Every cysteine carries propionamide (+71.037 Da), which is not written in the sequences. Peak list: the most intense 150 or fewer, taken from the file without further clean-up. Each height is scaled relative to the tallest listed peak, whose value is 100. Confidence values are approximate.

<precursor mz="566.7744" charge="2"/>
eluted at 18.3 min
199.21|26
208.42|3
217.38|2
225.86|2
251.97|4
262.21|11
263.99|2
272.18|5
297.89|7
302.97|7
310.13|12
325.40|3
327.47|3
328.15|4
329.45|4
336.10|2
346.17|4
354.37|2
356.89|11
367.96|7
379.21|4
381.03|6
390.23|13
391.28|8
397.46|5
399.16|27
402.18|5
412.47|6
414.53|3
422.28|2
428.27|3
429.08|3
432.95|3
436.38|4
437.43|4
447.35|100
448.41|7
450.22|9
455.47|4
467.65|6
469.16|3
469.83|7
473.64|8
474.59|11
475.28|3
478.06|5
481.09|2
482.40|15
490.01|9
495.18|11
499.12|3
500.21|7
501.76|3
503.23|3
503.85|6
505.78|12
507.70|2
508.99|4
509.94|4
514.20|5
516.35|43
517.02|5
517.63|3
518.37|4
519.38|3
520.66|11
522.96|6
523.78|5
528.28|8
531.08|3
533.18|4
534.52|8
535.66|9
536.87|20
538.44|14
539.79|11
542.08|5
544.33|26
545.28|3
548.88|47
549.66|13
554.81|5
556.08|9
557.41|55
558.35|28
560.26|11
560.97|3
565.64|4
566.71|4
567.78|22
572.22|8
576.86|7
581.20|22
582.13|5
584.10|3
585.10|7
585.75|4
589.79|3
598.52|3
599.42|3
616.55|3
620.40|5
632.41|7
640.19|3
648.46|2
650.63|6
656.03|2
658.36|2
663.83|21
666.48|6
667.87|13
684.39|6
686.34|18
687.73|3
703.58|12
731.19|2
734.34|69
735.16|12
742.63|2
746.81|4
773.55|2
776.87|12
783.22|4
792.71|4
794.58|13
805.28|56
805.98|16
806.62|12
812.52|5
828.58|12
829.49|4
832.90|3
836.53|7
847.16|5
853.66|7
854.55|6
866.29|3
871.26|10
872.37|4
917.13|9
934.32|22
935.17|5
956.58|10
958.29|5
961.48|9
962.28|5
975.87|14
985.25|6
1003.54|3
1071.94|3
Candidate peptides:
#1 TPEACLGQSR	firm, 99%
Backbone bonds with an ion: 8 of 9
Measured neutral mass: 1131.534 Da
Stretches of unproven order: S9-R10
Fragment annotation: b2 (199.21), y2 (262.21), b3-H2O (310.13), b3 (328.15), y3 (390.23), b4 (399.16), y4 (447.35), y4 M+1 (448.41), y9++ (516.35), parent-H2O++ (557.41), y5 (560.26), b6 (686.34), y6 (734.34), y6 M+1 (735.16), y7 (805.28), b8 (871.26), b8 M+1 (872.37), y8 (934.32), y8 M+1 (935.17)

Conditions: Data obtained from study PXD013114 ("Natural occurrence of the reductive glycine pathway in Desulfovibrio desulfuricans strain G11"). Sample origin: Desulfovibrio falkowii. Sample details: strain: G11 (DSM 7057); material: cells; medium: heterotrophic (acetate/H2/CO2/sulphate); time: late exponential phase. The digesting enzyme was trypsin. MS2 spectra: CID, acquired on LTQ Orbitrap. Fragment m/z values are accurate only to about 0.5.